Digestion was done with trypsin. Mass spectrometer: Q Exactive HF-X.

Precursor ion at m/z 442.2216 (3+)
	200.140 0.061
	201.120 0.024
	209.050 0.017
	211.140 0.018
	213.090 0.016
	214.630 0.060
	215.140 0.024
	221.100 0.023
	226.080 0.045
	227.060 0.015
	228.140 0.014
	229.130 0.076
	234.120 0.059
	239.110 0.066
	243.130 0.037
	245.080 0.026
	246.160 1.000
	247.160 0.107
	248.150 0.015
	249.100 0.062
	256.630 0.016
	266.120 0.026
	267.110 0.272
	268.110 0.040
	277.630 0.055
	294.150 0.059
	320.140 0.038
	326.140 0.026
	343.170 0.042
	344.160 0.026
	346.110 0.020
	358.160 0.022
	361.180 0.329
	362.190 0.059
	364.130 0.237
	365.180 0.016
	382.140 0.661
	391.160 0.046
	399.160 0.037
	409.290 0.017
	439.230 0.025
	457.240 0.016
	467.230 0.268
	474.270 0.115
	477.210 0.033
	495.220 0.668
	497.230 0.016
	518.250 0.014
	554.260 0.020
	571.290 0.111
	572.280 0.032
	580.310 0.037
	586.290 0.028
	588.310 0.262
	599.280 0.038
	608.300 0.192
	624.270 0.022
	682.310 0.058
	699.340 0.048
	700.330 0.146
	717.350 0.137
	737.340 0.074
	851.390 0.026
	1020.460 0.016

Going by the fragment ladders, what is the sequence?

With m/z 442.2216 and charge 3+, the precursor has a neutral mass of 1323.643 Da.

Beginning at water plus a proton (19.018), read the y ions from the C-terminus:
y2 246.160: +227.142 = possibly A + R, or L/I + N, or Q + V (order not shown)
y3 361.180: +115.020 = D
y4 474.270: +113.090 = L/I
y5 588.310: +114.040 = N
y6 717.350: +129.040 = E
MH+ minus the last y ion: 607.30 = a gap that this step does not resolve

b series, read from the N-terminus, starting from a proton (1.007):
b2 267.110: +266.103 = possibly E + H (order not shown)
b3 382.140: +115.030 = D
b4 495.220: +113.080 = L/I
b5 608.300: +113.080 = L/I
b6 737.340: +129.040 = E
b7 851.390: +114.050 = N

Result: <266.103>DLLENLD<227.142>, incomplete where a mass is shown. L stands for leucine or isoleucine, which have the same mass.

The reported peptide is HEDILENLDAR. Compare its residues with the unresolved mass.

HE weighs 266.102, for the gap of 266.103.
AR weighs 227.138, for the gap of 227.142.
Peptide mass: 1323.642 Da (calculated).

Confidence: 0.99
Fragment ions: y2-NH3 at 229.13 | a2 at 239.11 | y2 at 246.16 | b2-H2O at 249.10 | b2 at 267.11 | y3-H2O at 343.17 | y3-NH3 at 344.16 | internal EDI at 358.16 | y3 at 361.18 | b3-H2O at 364.13 | b3 at 382.14 | y4-NH3 at 457.24 | y4 at 474.27 | b4-H2O at 477.21 | b4 at 495.22 | y5-NH3 at 571.29 | a5 at 580.31 | y5 at 588.31 | b5 at 608.30 | y6-H2O at 699.34 | y6-NH3 at 700.33 | y6 at 717.35 | b6 at 737.34 | b7 at 851.39